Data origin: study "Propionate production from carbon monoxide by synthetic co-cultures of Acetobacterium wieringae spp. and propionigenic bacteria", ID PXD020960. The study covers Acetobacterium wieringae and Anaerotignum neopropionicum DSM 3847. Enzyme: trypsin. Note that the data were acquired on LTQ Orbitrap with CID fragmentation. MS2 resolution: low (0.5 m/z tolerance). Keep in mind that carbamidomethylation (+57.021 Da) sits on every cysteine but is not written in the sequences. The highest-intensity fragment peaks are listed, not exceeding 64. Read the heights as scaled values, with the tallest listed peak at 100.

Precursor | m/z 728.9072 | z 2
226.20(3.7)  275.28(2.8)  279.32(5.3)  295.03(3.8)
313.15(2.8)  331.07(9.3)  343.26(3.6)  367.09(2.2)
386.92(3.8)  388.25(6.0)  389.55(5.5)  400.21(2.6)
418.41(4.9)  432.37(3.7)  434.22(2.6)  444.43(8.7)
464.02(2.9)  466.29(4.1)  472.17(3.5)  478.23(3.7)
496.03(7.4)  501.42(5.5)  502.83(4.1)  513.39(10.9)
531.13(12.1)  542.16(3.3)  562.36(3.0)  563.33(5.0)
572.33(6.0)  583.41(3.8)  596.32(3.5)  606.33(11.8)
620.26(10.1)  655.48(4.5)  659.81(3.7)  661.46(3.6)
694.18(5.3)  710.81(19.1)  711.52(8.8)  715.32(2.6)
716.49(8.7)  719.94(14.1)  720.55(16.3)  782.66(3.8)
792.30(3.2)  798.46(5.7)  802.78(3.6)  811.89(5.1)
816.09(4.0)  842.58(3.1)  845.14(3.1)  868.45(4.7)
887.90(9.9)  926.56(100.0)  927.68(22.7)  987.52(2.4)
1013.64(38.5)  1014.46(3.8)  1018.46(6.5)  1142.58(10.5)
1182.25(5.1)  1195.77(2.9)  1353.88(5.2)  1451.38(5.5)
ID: ISNESPIGSALLGAK 99%
Molecular formula: C63H109N17O22
Calculated monoisotopic mass: 1455.7933 Da
Error: +4.5 ppm
Fragment annotation: 926.56 [y10]; 1013.64 [y11]; 927.68 [y10 13C]; 719.94 [precursor-H2O++]; 531.13 [b5]; 513.39 [b5-H2O]; 1142.58 [y12]; 444.43 [b4]; 716.49 [y8]; 572.33 [y6]; 388.25 [y4]; 798.46 [b8]; 501.42 [y5]; 868.45 [b9-NH3]; 1014.46 [y11 13C]; 464.02 [y10++]; 275.28 [y3]